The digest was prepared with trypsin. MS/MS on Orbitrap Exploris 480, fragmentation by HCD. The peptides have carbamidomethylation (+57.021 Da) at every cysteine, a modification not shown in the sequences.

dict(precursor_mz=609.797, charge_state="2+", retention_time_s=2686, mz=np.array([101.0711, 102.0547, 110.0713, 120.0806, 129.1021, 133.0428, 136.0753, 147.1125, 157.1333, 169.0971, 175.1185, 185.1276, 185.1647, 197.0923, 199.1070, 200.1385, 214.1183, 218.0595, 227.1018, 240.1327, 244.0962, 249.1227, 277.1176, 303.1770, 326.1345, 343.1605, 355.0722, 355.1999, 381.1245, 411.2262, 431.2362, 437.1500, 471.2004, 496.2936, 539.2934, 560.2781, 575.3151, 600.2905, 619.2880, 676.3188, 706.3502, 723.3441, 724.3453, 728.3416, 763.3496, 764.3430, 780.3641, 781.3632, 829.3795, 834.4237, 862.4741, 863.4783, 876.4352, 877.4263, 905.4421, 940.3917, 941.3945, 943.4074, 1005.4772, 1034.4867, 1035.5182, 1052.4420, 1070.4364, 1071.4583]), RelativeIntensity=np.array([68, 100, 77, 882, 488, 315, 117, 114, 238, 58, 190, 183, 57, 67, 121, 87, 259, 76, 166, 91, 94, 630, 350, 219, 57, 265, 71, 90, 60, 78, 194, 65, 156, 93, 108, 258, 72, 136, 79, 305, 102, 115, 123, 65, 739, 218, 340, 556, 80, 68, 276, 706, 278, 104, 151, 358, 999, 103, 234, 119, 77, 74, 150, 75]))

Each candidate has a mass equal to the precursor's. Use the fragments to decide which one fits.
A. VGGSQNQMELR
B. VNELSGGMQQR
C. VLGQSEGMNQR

The answer is VNELSGGMQQR, option B. In terms of matched b and y ions, the counts are 3 for A, 9 for B and 2 for C.

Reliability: near certain
Identified fragments:
m/z 101.0711: immonium Q
m/z 102.0547: immonium E
m/z 175.1185: y1
m/z 197.0923: b2-NH3
m/z 214.1183: b2
m/z 303.1770: y2
m/z 326.1345: b3-NH3
m/z 343.1605: b3
m/z 431.2362: y3
m/z 676.3188: y6
m/z 763.3496: y7
m/z 876.4352: y8
m/z 1005.4772: y9
Apparently also in the isolation window: FECGYEQGAR (2+), giving b2 277.1176, b3 437.1500, y5 560.2781, y6 723.3441, y7 780.3641, y8 940.3917